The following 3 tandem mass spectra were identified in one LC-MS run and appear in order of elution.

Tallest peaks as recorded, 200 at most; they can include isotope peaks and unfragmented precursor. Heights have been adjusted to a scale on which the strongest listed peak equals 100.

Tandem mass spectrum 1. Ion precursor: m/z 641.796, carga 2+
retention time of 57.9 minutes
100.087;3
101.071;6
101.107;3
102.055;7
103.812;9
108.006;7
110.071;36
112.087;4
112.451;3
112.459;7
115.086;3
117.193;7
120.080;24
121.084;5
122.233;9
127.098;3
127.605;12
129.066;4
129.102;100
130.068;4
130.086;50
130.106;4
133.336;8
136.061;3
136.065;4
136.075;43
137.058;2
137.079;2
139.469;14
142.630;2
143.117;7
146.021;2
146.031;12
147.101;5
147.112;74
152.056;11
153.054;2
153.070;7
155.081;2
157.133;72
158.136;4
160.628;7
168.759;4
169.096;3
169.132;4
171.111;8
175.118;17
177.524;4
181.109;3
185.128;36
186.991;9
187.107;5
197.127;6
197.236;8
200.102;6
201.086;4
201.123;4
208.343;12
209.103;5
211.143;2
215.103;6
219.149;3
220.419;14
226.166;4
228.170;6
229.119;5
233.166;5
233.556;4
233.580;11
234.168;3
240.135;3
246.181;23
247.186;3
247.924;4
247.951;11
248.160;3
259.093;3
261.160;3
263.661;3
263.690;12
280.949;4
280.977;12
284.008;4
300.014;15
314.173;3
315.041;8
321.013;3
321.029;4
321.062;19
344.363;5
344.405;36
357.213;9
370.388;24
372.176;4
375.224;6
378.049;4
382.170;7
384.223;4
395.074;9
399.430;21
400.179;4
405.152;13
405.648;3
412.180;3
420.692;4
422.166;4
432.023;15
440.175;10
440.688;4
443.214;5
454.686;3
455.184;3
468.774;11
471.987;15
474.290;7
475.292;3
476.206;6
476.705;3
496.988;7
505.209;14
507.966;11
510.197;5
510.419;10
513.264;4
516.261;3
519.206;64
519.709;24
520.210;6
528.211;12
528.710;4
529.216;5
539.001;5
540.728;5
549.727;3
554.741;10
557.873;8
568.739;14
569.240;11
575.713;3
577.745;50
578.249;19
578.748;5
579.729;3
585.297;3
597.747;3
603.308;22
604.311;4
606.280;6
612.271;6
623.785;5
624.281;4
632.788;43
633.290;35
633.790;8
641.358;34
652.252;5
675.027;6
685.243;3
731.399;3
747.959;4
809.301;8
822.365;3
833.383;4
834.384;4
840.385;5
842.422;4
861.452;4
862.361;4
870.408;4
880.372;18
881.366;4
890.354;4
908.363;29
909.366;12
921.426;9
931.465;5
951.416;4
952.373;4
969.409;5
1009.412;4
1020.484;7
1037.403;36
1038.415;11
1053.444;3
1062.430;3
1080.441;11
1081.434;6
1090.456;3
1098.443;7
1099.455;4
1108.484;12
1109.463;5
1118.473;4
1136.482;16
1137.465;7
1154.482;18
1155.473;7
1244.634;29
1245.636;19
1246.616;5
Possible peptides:
1. ALEEAGAEVEVK with a calcium ion in place of two protons (+37.947 Da) (unlocalised) | very likely, 90%
Peak identities:
imm K: 101.107
imm E: 102.055
y1-H2O: 129.102
y1-NH3: 130.086
y1-H2O 13C: 130.106
y1: 147.112
a2: 157.133
a2 13C: 158.136
b2: 185.128
int. AGA: 200.102
y2-H2O: 228.170
y2: 246.181
y2 13C: 247.186
b3: 314.173
y3-H2O: 357.213
int. LEE: 372.176
y3: 375.224
y8-NH3++: 412.180
y8++: 420.692
b4: 443.214
y4: 474.290
y4 13C: 475.292
y9-H2O++: 476.206
y9-H2O++ 13C: 476.705
y10-H2O++: 540.728
y10++: 549.727
y11++: 606.280
precursor-H2O++: 632.788
precursor-H2O++ 13C: 633.290
precursor-H2O++ 13C2: 633.790
b8: 809.301
y8-H2O: 822.365
y8: 840.385
a9: 880.372
b9-H2O: 890.354
b9: 908.363
b9 13C: 909.366
y9-H2O: 951.416
y9-NH3: 952.373
y9: 969.409
a10: 1009.412
b10: 1037.403
b10 13C: 1038.415
y10-H2O: 1080.441
y10: 1098.443
y10 13C: 1099.455
a11: 1108.484
b11-H2O: 1118.473
b11: 1136.482

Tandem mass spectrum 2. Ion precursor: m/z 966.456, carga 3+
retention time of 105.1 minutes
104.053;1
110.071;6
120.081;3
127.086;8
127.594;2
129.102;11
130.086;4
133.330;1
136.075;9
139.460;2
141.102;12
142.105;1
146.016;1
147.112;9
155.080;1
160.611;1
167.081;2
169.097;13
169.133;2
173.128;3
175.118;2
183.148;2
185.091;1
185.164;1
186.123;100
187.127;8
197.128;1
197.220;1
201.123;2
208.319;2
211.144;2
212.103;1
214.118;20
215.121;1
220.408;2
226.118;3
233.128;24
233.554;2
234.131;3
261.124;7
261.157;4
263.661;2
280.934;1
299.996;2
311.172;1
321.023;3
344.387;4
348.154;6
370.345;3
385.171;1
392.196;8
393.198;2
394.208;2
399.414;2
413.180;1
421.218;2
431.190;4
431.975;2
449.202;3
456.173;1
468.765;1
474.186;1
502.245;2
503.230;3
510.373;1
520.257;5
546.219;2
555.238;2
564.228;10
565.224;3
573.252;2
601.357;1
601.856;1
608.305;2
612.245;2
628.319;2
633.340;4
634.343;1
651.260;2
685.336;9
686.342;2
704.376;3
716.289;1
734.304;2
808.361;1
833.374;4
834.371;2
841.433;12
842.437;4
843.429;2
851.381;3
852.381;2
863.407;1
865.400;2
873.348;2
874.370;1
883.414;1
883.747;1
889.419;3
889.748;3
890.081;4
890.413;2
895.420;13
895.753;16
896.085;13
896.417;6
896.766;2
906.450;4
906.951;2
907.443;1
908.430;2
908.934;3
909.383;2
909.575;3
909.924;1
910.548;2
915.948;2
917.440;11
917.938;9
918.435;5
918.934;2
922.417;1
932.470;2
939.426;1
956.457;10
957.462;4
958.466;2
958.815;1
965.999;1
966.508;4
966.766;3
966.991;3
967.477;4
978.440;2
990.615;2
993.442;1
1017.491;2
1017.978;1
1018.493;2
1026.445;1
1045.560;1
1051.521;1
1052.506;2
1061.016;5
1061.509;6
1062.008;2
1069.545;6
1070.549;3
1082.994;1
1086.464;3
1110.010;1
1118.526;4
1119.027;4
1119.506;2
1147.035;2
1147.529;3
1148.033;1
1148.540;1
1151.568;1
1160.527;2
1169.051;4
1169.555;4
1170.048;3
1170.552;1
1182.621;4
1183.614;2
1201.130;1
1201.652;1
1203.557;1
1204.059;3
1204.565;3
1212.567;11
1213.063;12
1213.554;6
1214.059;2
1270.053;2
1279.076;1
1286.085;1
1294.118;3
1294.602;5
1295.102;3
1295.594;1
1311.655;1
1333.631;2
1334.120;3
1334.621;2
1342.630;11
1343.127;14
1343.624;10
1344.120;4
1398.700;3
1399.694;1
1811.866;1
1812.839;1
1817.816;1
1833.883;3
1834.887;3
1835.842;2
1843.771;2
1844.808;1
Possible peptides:
1. NVPYSTDSTVPSASASELIDHALQMNK and a sodium ion in place of a proton (+21.982 Da), position not fixed by the fragments | very likely, 90%
Peak identities:
imm M: 104.053
imm H: 110.071
y1-H2O: 129.102
y1-NH3: 130.086
imm Y: 136.075
y1: 147.112
int. PS-H2O: 167.081
int. VP-CO: 169.133
int. TV-CO: 173.128
int. PS: 185.091
a2: 186.123
a2 13C: 187.127
int. VP: 197.128
int. TV: 201.123
b2: 214.118
b2 13C: 215.121
int. PY-CO: 233.128
int. PY-CO 13C: 234.131
int. PY: 261.124
y2: 261.157
b3: 311.172
int. PYS: 348.154
y3: 392.196
y3 13C: 393.198
y7++: 421.218
int. PYST: 449.202
y4-H2O: 502.245
y4-NH3: 503.230
y4: 520.257
int. PYSTD: 564.228
y5: 633.340
y5 13C: 634.343
int. PYSTDS: 651.260
y6: 704.376
y7: 841.433
y7 13C: 842.437
y25+++: 895.420
y25+++ 13C: 895.753
y25+++ 13C2: 896.085
y25+++ 13C3: 896.417
y17-H2O++: 908.430
y17-NH3++: 908.934
y17++: 917.440
y17++ 13C: 917.938
y17++ 13C2: 918.435
y17++ 13C3: 918.934
y8-NH3: 939.426
y8: 956.457
y8 13C: 957.462
y8 13C2: 958.466
y19++: 1017.491
y9-H2O: 1051.521
y9-NH3: 1052.506
y20++: 1061.016
y20++ 13C: 1061.509
y20++ 13C2: 1062.008
y9: 1069.545
y9 13C: 1070.549
y21-NH3++: 1110.010
y21++: 1118.526
y21++ 13C: 1119.027
y22-NH3++: 1160.527
y22++: 1169.051
y22++ 13C: 1169.555
y22++ 13C2: 1170.048
y22++ 13C3: 1170.552
y10: 1182.621
y10 13C: 1183.614
y23-H2O++: 1203.557
y23-NH3++: 1204.059
y23-NH3++ 13C: 1204.565
y23++: 1212.567
y23++ 13C: 1213.063
y24++: 1294.118
y11: 1333.631
y25++: 1342.630
y25++ 13C: 1343.127
y25++ 13C2: 1343.624
y25++ 13C3: 1344.120
y17: 1833.883
y17 13C: 1834.887

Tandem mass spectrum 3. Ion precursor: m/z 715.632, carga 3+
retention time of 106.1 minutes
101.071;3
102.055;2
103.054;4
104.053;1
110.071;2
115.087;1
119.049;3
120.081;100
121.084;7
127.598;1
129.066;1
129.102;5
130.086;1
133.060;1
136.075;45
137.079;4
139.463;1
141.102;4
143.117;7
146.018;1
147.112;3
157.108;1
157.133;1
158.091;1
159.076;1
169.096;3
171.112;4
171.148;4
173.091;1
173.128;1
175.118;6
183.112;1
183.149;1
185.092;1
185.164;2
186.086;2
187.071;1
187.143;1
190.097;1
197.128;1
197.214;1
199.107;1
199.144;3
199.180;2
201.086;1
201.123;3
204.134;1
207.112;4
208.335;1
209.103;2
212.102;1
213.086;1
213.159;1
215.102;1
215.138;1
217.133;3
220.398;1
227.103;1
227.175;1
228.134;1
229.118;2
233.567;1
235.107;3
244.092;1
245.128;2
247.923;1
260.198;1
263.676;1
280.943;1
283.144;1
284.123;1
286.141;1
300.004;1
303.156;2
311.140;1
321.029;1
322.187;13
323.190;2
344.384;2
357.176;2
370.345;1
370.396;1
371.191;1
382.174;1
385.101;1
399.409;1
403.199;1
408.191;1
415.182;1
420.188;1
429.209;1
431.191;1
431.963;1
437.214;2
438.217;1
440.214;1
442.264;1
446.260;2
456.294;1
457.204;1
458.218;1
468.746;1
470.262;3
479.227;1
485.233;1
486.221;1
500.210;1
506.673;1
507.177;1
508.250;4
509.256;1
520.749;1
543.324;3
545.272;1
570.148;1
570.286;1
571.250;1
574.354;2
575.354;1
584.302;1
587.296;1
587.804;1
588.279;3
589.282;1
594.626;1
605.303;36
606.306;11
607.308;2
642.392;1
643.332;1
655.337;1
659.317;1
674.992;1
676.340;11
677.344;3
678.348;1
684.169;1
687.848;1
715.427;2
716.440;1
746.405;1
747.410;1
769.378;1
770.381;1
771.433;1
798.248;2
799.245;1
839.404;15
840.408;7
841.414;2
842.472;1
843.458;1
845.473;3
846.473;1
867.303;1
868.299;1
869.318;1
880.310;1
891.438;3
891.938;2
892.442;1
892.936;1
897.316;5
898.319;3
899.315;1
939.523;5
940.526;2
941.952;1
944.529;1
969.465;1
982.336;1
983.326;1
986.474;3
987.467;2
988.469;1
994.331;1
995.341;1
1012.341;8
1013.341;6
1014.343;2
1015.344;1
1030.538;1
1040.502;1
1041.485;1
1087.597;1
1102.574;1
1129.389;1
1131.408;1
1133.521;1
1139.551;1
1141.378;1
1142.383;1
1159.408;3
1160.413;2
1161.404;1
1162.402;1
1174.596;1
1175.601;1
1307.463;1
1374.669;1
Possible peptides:
1. ISQSVDDVDFFYAPADFR plus an iron(III) ion in place of three protons (+52.911 Da), site not determined | very likely, 90%
Peak identities:
imm Q: 101.071
imm F: 120.081
imm F 13C: 121.084
imm Y: 136.075
imm Y 13C: 137.079
int. AP-CO: 141.102
y1-H2O: 157.108
y1-NH3: 158.091
int. AD-CO: 159.076
int. AP: 169.096
a2: 173.128
y1: 175.118
b2-H2O: 183.112
int. AD: 187.071
b2: 201.123
int. YA-CO: 207.112
int. DV: 215.102
int. YA: 235.107
int. FY-CO: 283.144
int. PAD: 284.123
y5++: 303.156
int. FY: 311.140
y2: 322.187
y2 13C: 323.190
int. FYA: 382.174
int. YAPA: 403.199
y3-NH3: 420.188
int. PADF: 431.191
y3: 437.214
y3 13C: 438.217
int. FYAP: 479.227
y4: 508.250
y4 13C: 509.256
y5-H2O: 587.296
y5-NH3: 588.279
y5-NH3 13C: 589.282
y5: 605.303
y5 13C: 606.306
y5 13C2: 607.308
y6-NH3: 659.317
y6: 676.340
y6 13C: 677.344
y6 13C2: 678.348
b7: 798.248
b7 13C: 799.245
y7: 839.404
y7 13C: 840.408
y7 13C2: 841.414
a8: 869.318
b8: 897.316
b8 13C: 898.319
b8 13C2: 899.315
y8: 986.474
b9-H2O: 994.331
b9-H2O 13C: 995.341
b9: 1012.341
b9 13C: 1013.341
b9 13C2: 1014.343
b9 13C3: 1015.344
a10: 1131.408
b10-NH3: 1142.383
b10: 1159.408
b10 13C: 1160.413

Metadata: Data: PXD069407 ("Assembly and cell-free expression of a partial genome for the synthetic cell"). Experimental condition: material: cell-free expression reaction (PURE system); time: 16 h at 37 °C; extract: tryptic digest. Enzyme used for proteolysis: trypsin. The instrument in this experiment was Q Exactive.